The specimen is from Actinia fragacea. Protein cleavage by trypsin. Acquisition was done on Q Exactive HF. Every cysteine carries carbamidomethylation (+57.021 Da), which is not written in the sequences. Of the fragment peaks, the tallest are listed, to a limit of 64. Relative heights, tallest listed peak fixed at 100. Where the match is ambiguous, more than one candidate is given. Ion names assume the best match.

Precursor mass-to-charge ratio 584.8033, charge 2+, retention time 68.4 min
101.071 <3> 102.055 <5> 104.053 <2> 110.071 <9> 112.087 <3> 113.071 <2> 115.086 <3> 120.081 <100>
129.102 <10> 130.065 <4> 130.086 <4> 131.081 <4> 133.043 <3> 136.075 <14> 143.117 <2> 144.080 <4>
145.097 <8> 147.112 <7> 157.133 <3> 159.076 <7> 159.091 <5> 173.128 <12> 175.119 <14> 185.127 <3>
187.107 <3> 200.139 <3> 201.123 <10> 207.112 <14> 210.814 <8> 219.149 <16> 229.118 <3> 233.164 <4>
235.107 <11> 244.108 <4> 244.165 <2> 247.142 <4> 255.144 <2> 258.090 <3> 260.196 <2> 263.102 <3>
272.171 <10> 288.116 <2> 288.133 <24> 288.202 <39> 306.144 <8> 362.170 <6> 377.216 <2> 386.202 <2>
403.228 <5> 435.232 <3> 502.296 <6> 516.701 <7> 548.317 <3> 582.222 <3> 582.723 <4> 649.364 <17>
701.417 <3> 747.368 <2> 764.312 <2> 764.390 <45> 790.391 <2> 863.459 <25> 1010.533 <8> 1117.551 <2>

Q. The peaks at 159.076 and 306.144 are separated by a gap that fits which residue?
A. The interval measures 147.068 and matches phenylalanine (F), residue mass 147.068.

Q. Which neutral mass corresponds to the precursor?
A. In daltons, 1167.592, from (m/z − 1.00728) × 2.

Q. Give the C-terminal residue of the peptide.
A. Arginine, i.e. R.

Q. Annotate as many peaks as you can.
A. 112.087: R-NH3 immonium | 120.081: F immonium | 131.081: a2+ | 159.076: b2+ | 175.119: y1+ | 201.123: DI-CO internal | 207.112: SF-CO internal | 219.149: FV-CO internal | 229.118: DI internal | 235.107: SF internal | 247.142: FV internal | 263.102: DF internal | 288.133: b3-H2O+ | 288.202: y2+ | 306.144: b3+ | 362.170: FVD internal | 386.202: y3-NH3+ | 403.228: y3+ | 502.296: y4+ | 649.364: y5+ | 747.368: y6-NH3+ | 764.390: y6+ | 863.459: y7+ | 1010.533: y8+

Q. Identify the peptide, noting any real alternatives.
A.
- ASFVDFVDIR: 0.99

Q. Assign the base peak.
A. m/z 120.081, ion F immonium, the immonium ion of phenylalanine.